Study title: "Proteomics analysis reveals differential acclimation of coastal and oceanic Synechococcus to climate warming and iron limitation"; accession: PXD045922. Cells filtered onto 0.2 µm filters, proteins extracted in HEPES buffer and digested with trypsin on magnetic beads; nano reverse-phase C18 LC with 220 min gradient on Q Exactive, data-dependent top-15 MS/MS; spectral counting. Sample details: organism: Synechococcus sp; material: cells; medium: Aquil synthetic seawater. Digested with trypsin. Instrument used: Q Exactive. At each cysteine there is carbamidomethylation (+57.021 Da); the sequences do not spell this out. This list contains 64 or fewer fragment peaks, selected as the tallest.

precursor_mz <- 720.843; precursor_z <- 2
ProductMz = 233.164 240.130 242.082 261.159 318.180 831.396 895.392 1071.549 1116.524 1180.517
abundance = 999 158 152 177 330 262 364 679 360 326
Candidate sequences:
1) FIGLDGDSVTM[+15.9949]NR | probable, 90%
PTMs: oxidation on M11; Molecular formula: C60H97N17O22S; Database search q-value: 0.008; Measured neutral mass: 1439.671 Da; Residues the ladder does not order: F1-I2, L4-D5, G6-R13
Matched peaks: y(8) = 895.392; y(11) = 1180.517; b(2) = 261.159; b(3) = 318.180; y(8)-CH4SO = 831.396; y(11)-CH4SO = 1116.524; a(2) = 233.164